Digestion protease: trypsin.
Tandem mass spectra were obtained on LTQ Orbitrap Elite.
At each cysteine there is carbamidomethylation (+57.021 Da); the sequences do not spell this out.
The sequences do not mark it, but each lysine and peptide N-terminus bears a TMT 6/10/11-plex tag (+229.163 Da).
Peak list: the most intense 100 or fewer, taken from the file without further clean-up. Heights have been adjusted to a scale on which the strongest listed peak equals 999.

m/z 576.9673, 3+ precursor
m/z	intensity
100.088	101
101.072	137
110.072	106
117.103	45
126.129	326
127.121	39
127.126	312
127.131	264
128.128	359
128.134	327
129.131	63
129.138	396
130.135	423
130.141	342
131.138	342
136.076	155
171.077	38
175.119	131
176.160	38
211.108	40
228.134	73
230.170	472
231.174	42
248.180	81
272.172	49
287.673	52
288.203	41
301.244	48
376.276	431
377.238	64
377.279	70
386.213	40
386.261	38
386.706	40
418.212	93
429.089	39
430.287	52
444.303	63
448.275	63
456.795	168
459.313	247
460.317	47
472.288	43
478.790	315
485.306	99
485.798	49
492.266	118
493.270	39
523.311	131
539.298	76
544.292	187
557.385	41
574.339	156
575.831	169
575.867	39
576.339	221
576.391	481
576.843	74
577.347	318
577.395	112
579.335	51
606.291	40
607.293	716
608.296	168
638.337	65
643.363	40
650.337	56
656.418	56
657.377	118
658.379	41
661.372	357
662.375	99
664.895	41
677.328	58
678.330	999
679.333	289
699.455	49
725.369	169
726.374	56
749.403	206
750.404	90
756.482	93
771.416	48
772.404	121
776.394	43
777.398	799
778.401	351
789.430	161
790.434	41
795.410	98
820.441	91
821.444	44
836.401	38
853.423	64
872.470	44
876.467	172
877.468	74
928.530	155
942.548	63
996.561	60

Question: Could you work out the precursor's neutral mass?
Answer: Multiplying (m/z − 1.00728) by 3 gives a neutral mass of 1727.880 Da.

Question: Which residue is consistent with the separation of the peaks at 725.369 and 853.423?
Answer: Measured gap 128.054 versus residue mass 128.059: a match to glutamine (Q).

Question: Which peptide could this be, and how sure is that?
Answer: FDDAVVQSDM(ox)K
Conf.: 0.99
Next best: -

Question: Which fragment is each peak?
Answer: 678.330 b4 | 777.398 b5 | 607.293 b3 | 230.170 intact tag | 376.276 y1 | 130.135 reporter ion | 129.138 reporter ion | 128.128 reporter ion | 661.372 y4-CH4SO | 778.401 b5 M+1 | 130.141 reporter ion | 131.138 reporter ion | 128.134 reporter ion | 126.129 reporter ion | 127.126 reporter ion | 679.333 b4 M+1 | 127.131 reporter ion | 459.313 y2-CH4SO | 749.403 a5 | 876.467 b6 | 725.369 y4 | 608.296 b3 M+1 | 789.430 y5-CH4SO | 574.339 y3-CH4SO | 101.072 Q immonium | 523.311 y2 | 492.266 b2 | 662.375 y4-CH4SO M+1 | 418.212 y5-H2O++ | 750.404 a5 M+1 | 877.468 b6 M+1 | 377.279 y1 M+1 | 638.337 y3 | 853.423 y5 | 377.238 b1 | 129.131 reporter ion | 650.337 a4 | 726.374 y4 M+1 | 460.317 y2-CH4SO M+1 | 231.174 intact tag M+1 | 790.434 y5-CH4SO M+1 | 493.270 b2 M+1 | 127.121 reporter ion | 836.401 y5-NH3

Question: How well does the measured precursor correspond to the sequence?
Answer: -0.3 ppm, based on a calculated m/z of 576.9675.